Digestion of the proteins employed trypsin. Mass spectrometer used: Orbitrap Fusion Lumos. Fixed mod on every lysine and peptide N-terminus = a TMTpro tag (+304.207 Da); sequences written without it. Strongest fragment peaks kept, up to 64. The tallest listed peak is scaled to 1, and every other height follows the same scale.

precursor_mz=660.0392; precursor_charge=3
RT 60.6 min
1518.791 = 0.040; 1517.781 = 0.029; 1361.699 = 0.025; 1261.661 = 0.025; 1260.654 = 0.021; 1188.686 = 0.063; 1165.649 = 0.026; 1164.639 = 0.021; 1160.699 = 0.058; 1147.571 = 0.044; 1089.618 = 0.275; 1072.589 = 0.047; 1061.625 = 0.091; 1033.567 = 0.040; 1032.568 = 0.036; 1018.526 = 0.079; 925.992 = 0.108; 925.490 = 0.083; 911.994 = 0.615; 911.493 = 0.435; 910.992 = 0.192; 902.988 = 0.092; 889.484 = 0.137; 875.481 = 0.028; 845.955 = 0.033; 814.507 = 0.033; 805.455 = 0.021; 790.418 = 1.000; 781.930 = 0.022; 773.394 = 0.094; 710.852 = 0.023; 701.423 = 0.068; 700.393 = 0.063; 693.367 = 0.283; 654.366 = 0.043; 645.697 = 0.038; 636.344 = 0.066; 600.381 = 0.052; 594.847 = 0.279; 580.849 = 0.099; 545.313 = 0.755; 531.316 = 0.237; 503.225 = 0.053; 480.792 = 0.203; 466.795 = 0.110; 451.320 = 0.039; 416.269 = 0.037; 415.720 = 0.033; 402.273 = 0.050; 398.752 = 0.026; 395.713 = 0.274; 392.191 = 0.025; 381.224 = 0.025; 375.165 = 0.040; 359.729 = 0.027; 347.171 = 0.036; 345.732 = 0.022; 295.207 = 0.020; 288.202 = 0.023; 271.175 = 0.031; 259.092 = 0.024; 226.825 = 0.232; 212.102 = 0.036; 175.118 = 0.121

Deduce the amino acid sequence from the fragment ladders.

The precursor at m/z 660.0392 with charge 3+ has a neutral mass of 1977.096 Da.

The y ions, taken from the C-terminus, build up from water plus a proton (19.018):
y1 175.118: +156.100 = R
y2 288.202: +113.084 = L/I
y? 636.344: +348.142 = a gap of unknown composition
y? 693.367: +57.023 = G
y? 790.418: +97.051 = P
y? 889.484: +99.066 = V
y? 1018.526: +129.042 = E
y? 1147.571: +129.045 = E
y? 1260.654: +113.083 = L/I
y? 1361.699: +101.045 = T
y? 1517.781: +156.082 = maybe R, or G + V; order not shown
MH+ exceeds the last y ion by 460.32, corresponding to R with the terminal +304.21

b series, N-terminal residue first, counted from a proton (1.007):
b? 1089.618: +1088.611 = a gap of unknown composition
b? 1188.686: +99.068 = V

These steps get as far as R[156.082 Da]TLEEVPG[348.142 Da]LR, leaving the gaps open. L is written for L/I.

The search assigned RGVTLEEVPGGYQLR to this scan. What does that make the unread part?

156.082: GV, 156.090 by calculation
348.142: GYQ, 348.143 by calculation
Peptide mass: 1977.097 Da (calculated).

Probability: 99%
Peaks accounted for:
175.118	y1
212.102	PGG internal
259.092	EE internal
271.175	y2-NH3
288.202	y2
359.729	b4(2+)
375.165	PGGY internal
395.713	y7(2+)
480.792	b6(2+)
503.225	PGGYQ internal
545.313	b7(2+)
594.847	b8(2+)
600.381	b3-NH3
636.344	y5
654.366	p-NH3(3+)
693.367	y6
700.393	b11(2+)
701.423	b4-NH3
773.394	y7-NH3
781.930	b12(2+)
790.418	y7
814.507	b5-NH3
845.955	b13(2+)
889.484	y8
1018.526	y9
1061.625	a7
1072.589	b7-NH3
1089.618	b7
1147.571	y10
1160.699	a8
1188.686	b8
1260.654	y11
1261.661	y11 isotope
1361.699	y12
1517.781	y14
1518.791	y14 isotope